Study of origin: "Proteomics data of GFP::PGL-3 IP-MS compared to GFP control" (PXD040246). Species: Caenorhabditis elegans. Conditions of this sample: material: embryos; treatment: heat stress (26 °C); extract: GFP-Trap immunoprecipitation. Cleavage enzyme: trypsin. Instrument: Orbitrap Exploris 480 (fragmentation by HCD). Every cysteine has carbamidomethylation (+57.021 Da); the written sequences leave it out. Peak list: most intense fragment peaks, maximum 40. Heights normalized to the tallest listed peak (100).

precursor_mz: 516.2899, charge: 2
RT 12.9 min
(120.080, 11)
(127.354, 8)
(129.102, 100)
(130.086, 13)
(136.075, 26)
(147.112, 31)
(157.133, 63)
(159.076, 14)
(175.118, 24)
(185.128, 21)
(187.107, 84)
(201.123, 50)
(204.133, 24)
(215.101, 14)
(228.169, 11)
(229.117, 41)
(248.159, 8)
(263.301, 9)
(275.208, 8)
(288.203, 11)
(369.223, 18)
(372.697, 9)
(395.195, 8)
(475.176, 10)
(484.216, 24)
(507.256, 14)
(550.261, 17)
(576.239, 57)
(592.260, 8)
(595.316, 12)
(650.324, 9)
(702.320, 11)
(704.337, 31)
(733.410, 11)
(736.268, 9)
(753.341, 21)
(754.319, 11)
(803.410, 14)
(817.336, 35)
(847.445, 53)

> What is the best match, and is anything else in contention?
ALNEESLKK - 95%

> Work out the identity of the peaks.
147.112 (y1), 275.208 (y2), 733.410 (y6), 847.445 (y7), 185.128 (b2), 129.102 (y1-H2O), 130.086 (y1-NH3), 157.133 (a2)

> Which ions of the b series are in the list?
b2.

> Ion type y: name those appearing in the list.
y1, y2, y6 and y7.

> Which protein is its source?
UBA domain-containing protein (CELE_F49C12.9, P90879), residues 54 to 62.

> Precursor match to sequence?
m/z calculated: 516.2902. Resulting error: -0.6 ppm.